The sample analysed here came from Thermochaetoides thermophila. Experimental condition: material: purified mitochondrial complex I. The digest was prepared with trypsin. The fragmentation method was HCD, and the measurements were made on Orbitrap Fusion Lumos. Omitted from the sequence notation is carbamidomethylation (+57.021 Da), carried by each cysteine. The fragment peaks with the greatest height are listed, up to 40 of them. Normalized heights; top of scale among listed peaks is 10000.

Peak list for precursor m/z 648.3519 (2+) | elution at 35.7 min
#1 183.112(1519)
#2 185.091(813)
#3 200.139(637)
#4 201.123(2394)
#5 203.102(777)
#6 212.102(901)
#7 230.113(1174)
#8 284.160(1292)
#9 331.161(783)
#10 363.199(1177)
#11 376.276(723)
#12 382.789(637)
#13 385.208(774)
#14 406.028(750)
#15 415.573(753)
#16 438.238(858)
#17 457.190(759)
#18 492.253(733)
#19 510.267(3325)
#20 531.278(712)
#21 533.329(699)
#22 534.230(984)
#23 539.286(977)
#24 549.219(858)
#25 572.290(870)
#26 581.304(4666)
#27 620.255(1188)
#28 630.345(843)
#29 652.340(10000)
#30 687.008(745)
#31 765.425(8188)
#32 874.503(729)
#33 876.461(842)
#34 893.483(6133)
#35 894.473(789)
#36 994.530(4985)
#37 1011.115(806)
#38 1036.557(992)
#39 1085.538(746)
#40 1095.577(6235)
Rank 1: VTTTQLAAFTSR 0.99
Monoisotopic mass: 1294.6881 Da
Error: +0.9 ppm
Matched intensity: 80%
Backbone bonds with an ion: 8 of 11
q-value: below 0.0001
Organism: Chaetomium thermophilum
Ions assigned:
183.112,b2-H2O
185.091,int TT-H2O
201.123,b2
203.102,int TT
212.102,int TQ-H2O
230.113,int TQ
284.160,b3-H2O
331.161,int TTQ
363.199,y3
385.208,b4-H2O
438.238,y8-H2O++
492.253,y4-H2O
510.267,y4
531.278,b5
539.286,y10-H2O++
581.304,y5
652.340,y6
765.425,y7
876.461,y8-NH3
893.483,y8
994.530,y9
1095.577,y10